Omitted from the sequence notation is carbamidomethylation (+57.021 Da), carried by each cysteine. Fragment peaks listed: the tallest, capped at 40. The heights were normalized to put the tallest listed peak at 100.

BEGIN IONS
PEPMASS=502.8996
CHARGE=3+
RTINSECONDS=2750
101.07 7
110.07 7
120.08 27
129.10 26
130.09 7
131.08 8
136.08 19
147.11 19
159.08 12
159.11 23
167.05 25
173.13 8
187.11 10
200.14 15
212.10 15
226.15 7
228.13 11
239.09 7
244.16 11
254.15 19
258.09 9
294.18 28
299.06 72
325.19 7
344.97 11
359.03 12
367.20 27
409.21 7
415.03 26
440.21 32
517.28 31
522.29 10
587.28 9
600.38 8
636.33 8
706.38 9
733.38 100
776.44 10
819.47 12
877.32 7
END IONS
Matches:
- GHFCPYDIPCLK - 90%
Elemental formula: C68H99N17O18S2
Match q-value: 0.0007
Stretches of unproven order: G1-D7, P9-L11
Assignments: 517.28 y_4 | 120.08 imm. F | 129.10 y_1-H2O | 136.08 imm. Y | 147.11 y_1 | 877.32 b_7 | 130.09 y_1-NH3 | 110.07 imm. H

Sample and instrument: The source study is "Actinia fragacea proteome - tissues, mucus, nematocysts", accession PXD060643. The sample comes from Actinia fragacea. Experimental condition: extract: SDT buffer protein extract, trypsin digest. Protease for the digest: trypsin. Mass spectrometer Q Exactive HF, fragmentation HCD.